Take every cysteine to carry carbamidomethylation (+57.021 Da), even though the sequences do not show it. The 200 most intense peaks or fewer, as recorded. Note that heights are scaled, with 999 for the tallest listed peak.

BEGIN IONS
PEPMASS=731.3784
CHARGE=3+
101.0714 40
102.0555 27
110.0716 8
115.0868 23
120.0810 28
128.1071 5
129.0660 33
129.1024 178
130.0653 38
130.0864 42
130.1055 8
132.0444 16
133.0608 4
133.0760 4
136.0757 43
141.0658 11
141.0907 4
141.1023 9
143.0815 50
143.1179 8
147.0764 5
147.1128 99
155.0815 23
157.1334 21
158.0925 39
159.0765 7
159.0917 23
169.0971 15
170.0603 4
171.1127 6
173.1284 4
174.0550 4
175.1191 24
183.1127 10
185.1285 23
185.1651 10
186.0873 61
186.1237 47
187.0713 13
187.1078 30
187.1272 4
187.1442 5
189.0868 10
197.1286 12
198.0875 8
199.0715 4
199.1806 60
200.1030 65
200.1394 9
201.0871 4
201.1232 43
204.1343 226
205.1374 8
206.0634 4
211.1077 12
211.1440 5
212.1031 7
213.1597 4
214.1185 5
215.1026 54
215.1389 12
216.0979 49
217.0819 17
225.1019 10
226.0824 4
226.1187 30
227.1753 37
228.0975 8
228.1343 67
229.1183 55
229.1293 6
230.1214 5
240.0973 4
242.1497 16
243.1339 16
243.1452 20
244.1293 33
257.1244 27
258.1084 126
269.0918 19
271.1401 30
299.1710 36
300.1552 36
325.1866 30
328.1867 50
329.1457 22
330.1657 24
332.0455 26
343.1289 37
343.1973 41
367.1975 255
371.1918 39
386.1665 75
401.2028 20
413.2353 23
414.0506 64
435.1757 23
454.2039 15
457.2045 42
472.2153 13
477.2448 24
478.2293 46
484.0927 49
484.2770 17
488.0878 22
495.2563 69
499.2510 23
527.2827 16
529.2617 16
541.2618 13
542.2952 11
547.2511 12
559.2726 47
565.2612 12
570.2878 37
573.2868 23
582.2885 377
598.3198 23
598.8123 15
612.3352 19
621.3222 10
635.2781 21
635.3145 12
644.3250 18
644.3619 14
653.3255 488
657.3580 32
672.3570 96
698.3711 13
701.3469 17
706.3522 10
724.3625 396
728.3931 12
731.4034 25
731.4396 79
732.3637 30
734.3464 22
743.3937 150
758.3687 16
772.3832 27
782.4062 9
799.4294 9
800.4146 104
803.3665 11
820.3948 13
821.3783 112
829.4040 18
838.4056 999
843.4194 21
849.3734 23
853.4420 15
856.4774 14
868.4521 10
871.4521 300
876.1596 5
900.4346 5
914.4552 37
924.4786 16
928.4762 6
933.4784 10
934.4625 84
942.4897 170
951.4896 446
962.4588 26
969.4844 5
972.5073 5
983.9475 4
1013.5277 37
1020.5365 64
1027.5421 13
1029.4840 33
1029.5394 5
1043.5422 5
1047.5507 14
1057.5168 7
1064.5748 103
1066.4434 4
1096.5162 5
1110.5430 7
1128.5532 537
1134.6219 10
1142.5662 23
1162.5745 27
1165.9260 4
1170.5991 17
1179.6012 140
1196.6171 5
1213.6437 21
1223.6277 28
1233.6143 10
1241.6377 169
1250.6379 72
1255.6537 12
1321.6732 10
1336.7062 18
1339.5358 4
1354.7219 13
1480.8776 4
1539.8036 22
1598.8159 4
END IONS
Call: VDKSELAGAAADLLNAASQYGK - 0.99
PTMs: none
Chemical formula: C94H154N26O34
Precursor error: +0.6 ppm
Residues whose order the peaks leave open: V1-D2, S4-E5
Peaks accounted for: imm. Q = 101.0714 | imm. E = 102.0555 | internal-AA-28 = 115.0868 | internal-AG = 129.0660 | y1-18 = 129.1024 | y1-17 = 130.0864 | y1-18+i = 130.1055 | imm. Y = 136.0757 | internal-AS-18 = 141.0658 | internal-AA = 143.0815 | y1 = 147.1128 | internal-LA-28 = 157.1334 | internal-NA-28 = 158.0925 | internal-AS = 159.0765 | internal-LA = 185.1285 | internal-NA = 186.0873 | y2-18 = 186.1237 | internal-AD = 187.0713 | a2 = 187.1078 | y2-18+i = 187.1272 | internal-SE-28 = 189.0868 | internal-SQ-18 = 198.0875 | internal-SE-18 = 199.0715 | internal-LL-28 = 199.1806 | internal-AGA = 200.1030 | internal-LN-28 = 200.1394 | internal-DL-28 = 201.1232 | y2 = 204.1343 | y2+i = 205.1374 | internal-AAA = 214.1185 | b2 = 215.1026 | internal-EL-28 = 215.1389 | internal-SQ = 216.0979 | internal-SE = 217.0819 | internal-LL = 227.1753 | internal-LN = 228.1343 | internal-DL = 229.1183 | internal-DL+i = 230.1214 | internal-LAG = 242.1497 | internal-EL = 243.1339 | internal-DK = 244.1293 | internal-NAA = 257.1244 | internal-AAD = 258.1084 | internal-AGAA = 271.1401 | internal-LNA = 299.1710 | internal-ADL = 300.1552 | b3-18 = 325.1866 | internal-AAAD = 329.1457 | internal-SEL = 330.1657 | b3 = 343.1973 | y3 = 367.1975 | internal-ELAG = 371.1918 | internal-SELA = 401.2028 | y4-18 = 477.2448 | y4-17 = 478.2293 | y4 = 495.2563 | b5-18 = 541.2618 | b5 = 559.2726 | y5-17 = 565.2612 | y5 = 582.2885 | b13(2+) = 621.3222 | y6-18 = 635.3145 | a6 = 644.3619 | y6 = 653.3255 | b6 = 672.3570 | y7-18 = 706.3522 | y7 = 724.3625 | b7 = 743.3937 | b8-18 = 782.4062 | b8 = 800.4146 | y8-18 = 820.3948 | y8-17 = 821.3783 | y8 = 838.4056 | b9-18 = 853.4420 | b9 = 871.4521 | b10-18 = 924.4786 | y9-18 = 933.4784 | y9-17 = 934.4625 | b10 = 942.4897 | y9 = 951.4896 | b11 = 1013.5277 | y10-17 = 1047.5507 | y10 = 1064.5748 | b12-18 = 1110.5430 | b12 = 1128.5532 | y11-17 = 1162.5745 | y11 = 1179.6012 | a13 = 1213.6437 | b13-18 = 1223.6277 | y12-17 = 1233.6143 | b13 = 1241.6377 | y12 = 1250.6379 | y13 = 1321.6732 | b14-18 = 1336.7062 | b14 = 1354.7219 | b16 = 1539.8036

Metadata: The sample originates from Nicotiana benthamiana. The study isolates plant Cajal bodies from Nicotiana benthamiana leaves by fluorescence-activated nuclei and particle sorting of coilin-GFP-labelled particles and profiles them by label-free proteomics against nuclear input and negative-control samples. TurboID proximity labelling with Cajal body proteins as baits, against free TurboID, complements the isolated proteome. The deposited runs are search-engine peak list partitions, each pooling spectra from all samples of one experiment. The sample: material: leaf; extract: streptavidin-enriched biotinylated proteins; treatment: biotin labelling; method: Q Exactive HF, top7; pooled peak list. The proteins underwent trypsin digestion. Fragment peaks have been charge-reduced to 1+ wherever their charge could be determined.